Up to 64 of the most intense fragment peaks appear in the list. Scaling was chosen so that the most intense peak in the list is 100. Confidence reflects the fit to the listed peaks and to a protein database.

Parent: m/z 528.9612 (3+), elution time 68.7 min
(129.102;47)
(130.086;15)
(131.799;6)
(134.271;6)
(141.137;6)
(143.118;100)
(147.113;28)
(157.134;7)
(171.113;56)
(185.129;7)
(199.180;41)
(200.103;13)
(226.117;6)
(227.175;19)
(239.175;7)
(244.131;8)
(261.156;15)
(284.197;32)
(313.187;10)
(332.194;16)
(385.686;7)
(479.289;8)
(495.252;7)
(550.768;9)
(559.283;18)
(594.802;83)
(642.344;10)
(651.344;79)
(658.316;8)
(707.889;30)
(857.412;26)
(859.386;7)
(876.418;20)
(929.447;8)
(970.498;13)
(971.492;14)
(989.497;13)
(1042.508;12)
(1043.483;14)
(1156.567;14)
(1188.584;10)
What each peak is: 147.113 [y1 +K]; 261.156 [y2 +N]; 332.194 [y3 +A]; 876.418 [y8]; 989.497 [y9 +L]; 495.252 [y9^2+]; 559.283 [y10^2+ +Q]; 1188.584 [y11 +A]; 594.802 [y11^2+]; 651.344 [y12^2+ +L]; 707.889 [y13^2+ +L]; 171.113 [b2 +GL]; 284.197 [b3 +L]; 129.102 [y1-H2O]; 130.086 [y1-NH3]; 244.131 [y2-NH3]; 859.386 [y8-NH3]; 971.492 [y9-H2O]; 550.768 [y10-NH3^2+]; 642.344 [y12-H2O^2+]; 143.118 [a2]; 157.134 [internal LA-CO]; 185.129 [internal LA]; 199.180 [internal LL-CO]; 200.103 [internal AQ]; 227.175 [internal LL]; 313.187 [internal LAQ]
Call: GLLLAQLGRSEDANK
Posterior probability: 99%
Alternative assignments: none found
Monoisotopic mass: 1583.8631 Da
Intensity explained: 84%
Organism: Trichoplusia ni
Observed mass: 1583.862 Da
Order not shown by the fragments: G1-L2, G8-D12

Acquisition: The sample material stems from Trichoplusia ni. Sample conditions: strain: High Five cells; material: purified recombinant human UBR4/KCMF1/CALM1 complex with copurified insect proteins; extract: HisTrap affinity and size-exclusion purification. Protein digestion was performed with trypsin. Peptides were fragmented with HCD and the spectra were recorded on Orbitrap Exploris 480.